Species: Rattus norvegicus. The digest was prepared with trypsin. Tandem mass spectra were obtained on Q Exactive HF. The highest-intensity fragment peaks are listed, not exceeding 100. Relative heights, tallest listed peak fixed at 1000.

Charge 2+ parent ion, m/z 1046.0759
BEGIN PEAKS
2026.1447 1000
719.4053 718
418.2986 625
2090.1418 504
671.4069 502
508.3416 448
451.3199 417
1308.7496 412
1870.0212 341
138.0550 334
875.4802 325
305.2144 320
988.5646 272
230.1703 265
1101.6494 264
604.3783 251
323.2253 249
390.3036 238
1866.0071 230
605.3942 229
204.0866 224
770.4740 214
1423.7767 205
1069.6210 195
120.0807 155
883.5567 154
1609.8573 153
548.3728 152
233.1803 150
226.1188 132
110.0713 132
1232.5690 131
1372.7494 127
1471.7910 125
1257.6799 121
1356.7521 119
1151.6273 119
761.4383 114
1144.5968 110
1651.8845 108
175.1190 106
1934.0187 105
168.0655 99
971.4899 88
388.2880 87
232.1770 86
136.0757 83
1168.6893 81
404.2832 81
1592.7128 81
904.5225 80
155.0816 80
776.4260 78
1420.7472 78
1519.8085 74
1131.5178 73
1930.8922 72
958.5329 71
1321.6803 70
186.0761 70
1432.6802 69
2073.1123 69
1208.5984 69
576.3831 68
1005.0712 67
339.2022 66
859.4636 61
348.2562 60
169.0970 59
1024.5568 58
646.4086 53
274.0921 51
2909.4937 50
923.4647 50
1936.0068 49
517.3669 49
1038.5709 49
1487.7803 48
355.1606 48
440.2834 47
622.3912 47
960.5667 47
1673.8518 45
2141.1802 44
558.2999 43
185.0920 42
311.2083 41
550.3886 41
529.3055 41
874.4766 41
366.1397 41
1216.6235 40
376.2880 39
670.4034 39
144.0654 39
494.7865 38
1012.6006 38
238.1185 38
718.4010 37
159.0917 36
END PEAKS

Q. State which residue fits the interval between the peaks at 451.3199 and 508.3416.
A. The residue mass of glycine (G) is 57.0215, which matches the gap of 57.0217.

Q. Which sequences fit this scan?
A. (tmtpro)-IWN(deam)GM(ox)VGELVYGK(tmtpro)
Match probability: 0.99

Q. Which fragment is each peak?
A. 136.08 is immonium Y; 159.09 is immonium W; 305.21 is whole tag; 390.30 is a(1)+; 418.30 is b(1)+; 451.32 is y(1)+; 508.34 is y(2)+; 576.38 is a(2)+; 604.38 is b(2)+; 671.41 is y(3)+; 719.41 is b(3)+; 770.47 is y(4)+; 776.43 is b(4)+; 859.46 is b(5)-CH4SO+; 883.56 is y(5)+; 923.46 is b(5)+; 958.53 is b(6)-CH4SO+; 1012.60 is y(6)+; 1069.62 is y(7)+; 1144.60 is b(8)-CH4SO+; 1168.69 is y(8)+; 1208.60 is b(8)+; 1257.68 is b(9)-CH4SO+; 1308.75 is y(10)-CH4SO+; 1321.68 is b(9)+; 1356.75 is b(10)-CH4SO+; 1372.75 is y(10)+; 1420.75 is b(10)+; 1423.78 is y(11)-CH4SO+; 1487.78 is y(11)+; 1519.81 is b(11)-CH4SO+; 1609.86 is y(12)-CH4SO+; 1673.85 is y(12)+